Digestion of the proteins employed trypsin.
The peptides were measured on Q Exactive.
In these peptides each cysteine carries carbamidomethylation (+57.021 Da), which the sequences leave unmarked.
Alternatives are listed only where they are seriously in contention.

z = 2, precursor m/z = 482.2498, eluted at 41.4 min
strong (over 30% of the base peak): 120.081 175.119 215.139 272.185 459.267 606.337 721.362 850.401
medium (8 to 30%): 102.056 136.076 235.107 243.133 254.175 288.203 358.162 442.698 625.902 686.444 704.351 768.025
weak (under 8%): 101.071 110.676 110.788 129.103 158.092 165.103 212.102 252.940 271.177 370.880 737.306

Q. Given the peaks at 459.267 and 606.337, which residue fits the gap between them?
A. Peak-to-peak difference 147.070; matches phenylalanine (F), residue mass 147.068.

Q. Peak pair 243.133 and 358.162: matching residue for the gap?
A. Here the gap is 115.029, a match for aspartate (D) with its residue mass of 115.027.

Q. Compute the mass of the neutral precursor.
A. Taking the proton mass 1.00728 off the m/z and then multiplying by 2 gives 962.485 Da.

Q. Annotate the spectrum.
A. 102.056 immonium E; 120.081 immonium F; 158.092 y1-NH3; 175.119 y1; 215.139 a2; 243.133 b2; 271.177 y2-NH3; 288.203 y2; 358.162 b3; 459.267 y4; 606.337 y5; 721.362 y6; 850.401 y7

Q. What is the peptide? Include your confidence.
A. IEDFGNLR
Estimated confidence: very high, 99%

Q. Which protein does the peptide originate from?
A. Small-conductance mechanosensitive channel (HMPREF9195_01208, A0AA87NUJ8, Treponema medium), residues 241 to 248.

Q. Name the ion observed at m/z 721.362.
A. The ion y6 gives the peak at m/z 721.362; it corresponds to the last 6 residues (DFGNLR), charge 1+.

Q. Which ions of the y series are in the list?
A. y1, y2, y4, y5, y6 and y7.